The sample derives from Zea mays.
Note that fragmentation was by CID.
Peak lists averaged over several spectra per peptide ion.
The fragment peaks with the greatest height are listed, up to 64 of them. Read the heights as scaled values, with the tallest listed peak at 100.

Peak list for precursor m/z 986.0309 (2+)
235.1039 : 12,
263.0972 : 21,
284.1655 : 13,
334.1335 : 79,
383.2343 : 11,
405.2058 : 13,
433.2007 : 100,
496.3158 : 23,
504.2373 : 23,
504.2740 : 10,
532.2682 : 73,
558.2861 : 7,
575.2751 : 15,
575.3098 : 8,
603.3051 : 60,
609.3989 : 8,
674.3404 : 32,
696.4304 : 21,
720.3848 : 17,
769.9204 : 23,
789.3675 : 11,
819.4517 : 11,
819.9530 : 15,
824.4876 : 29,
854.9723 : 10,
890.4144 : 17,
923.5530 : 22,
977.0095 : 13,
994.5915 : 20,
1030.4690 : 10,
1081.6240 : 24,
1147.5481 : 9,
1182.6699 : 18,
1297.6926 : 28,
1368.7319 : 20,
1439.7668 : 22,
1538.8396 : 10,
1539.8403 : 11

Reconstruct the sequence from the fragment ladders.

Converting the precursor at m/z 986.0309 (2+) to neutral mass gives 1970.047 Da.

y series, C-terminal residue first, counted from water plus a proton (19.018):
y2 284.1655: +265.1477 = possibly H + K
y3 383.2343: +99.0688 = V
y4 496.3158: +113.0815 = L/I
y5 609.3989: +113.0831 = L/I
y6 696.4304: +87.0315 = S
y7 824.4876: +128.0572 = Q
y8 923.5530: +99.0654 = V
y9 994.5915: +71.0385 = A
y10 1081.6240: +87.0325 = S
y11 1182.6699: +101.0459 = T
y12 1297.6926: +115.0227 = D
y13 1368.7319: +71.0393 = A
y14 1439.7668: +71.0349 = A
y15 1538.8396: +99.0728 = V
The whole peptide (MH+) lies 432.21 above the last y ion, matching a gap that this step does not resolve

The b-ion series, read from the N-terminus, with a start of 1.007 (one proton):
b2 263.0972: +262.0899 = possibly D + F, or M + M
b3 334.1335: +71.0363 = A
b4 433.2007: +99.0672 = V
b5 532.2682: +99.0675 = V
b6 603.3051: +71.0369 = A
b7 674.3404: +71.0353 = A
b8 789.3675: +115.0271 = D
b9 890.4144: +101.0469 = T
b 1147.5481: +257.1337 = possibly A + W, or E + K, or R + T

So far the sequence reads [gap 262.0899]AVVAADTSAVQSLLV[gap 265.1477], with masses in place of the unread parts. I and L are not distinguished.

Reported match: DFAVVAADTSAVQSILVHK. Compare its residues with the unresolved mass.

262.0899: DF, 262.095 by calculation
265.1477: HK, 265.154 by calculation
Total: 1970.047 Da calculated, 1970.047 Da from the precursor.

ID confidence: secure, 99%
Annotation: {"y2": 284.17, "y3": 383.23, "y4": 496.32, "y5": 609.40, "y6": 696.43, "y7": 824.49, "y8": 923.55, "y9": 994.59, "y10": 1081.62, "y11": 1182.67, "y12": 1297.69, "y13": 1368.73, "y14": 1439.77, "y14^2": 720.38, "y15": 1538.84, "y15^2": 769.92, "y16^2": 819.45, "y17^2": 854.97, "b2": 263.10, "b3": 334.13, "b4": 433.20, "b5": 532.27, "b6": 603.31, "b7": 674.34, "b8": 789.37, "b9": 890.41, "b12": 1147.55, "b11-H2O": 1030.47, "a2": 235.10, "a4": 405.21, "a5": 504.27, "a6": 575.31, "precursor-H2O^2": 977.01, "y16^2 M+1": 819.95, "y15 M+1": 1539.84}